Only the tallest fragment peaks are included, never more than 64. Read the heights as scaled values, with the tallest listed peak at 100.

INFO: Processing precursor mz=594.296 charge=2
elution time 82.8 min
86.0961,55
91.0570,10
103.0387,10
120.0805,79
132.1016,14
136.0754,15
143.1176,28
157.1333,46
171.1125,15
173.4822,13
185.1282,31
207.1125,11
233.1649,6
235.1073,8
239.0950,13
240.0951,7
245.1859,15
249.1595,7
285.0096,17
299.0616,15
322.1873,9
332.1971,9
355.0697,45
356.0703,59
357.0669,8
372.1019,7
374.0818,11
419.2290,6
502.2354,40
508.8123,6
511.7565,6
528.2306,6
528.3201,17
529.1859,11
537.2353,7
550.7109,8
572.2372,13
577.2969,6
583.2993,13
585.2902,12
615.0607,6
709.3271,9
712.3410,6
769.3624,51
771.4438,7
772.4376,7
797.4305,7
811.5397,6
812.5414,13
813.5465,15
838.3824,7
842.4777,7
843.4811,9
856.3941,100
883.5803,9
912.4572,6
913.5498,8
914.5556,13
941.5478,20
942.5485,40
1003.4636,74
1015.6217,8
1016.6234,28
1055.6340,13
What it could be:
1) ALFSGENFRF 99%
Modifications: none | Theoretical neutral mass: 1186.5771 Da | Bond coverage: 7 of 9 | Protein match: Nuclear factor related to kappa-B-binding protein (NFRKB, Q6P4R8) | Protein positions: 91-100 | Observed mass: 1186.577 Da
Ion assignments: 86.0961 imm L/I; 120.0805 imm F; 157.1333 a2; 185.1282 b2; 207.1125 internal FS-CO; 235.1073 internal FS; 322.1873 y2; 332.1971 b3; 419.2290 b4; 502.2354 y8++; 511.7565 b9++; 583.2993 y4; 585.2902 p-H2O++; 712.3410 y5; 769.3624 y6; 838.3824 y7-H2O; 856.3941 y7; 1003.4636 y8

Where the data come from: The sample originates from Homo sapiens. Experimental condition: run type: fraction series; strain: SK-N-MC expressing HLA-A*02:01; material: cells; health: Ewing sarcoma; treatment: interferon gamma; dose: 100 IU/mL; time: 24 h; extract: HLA class I peptides (bb7.2 immunoprecipitation); fraction: 2. Digestion protocol: none (no protease). Mass spectrometer Orbitrap Fusion, fragmentation HCD.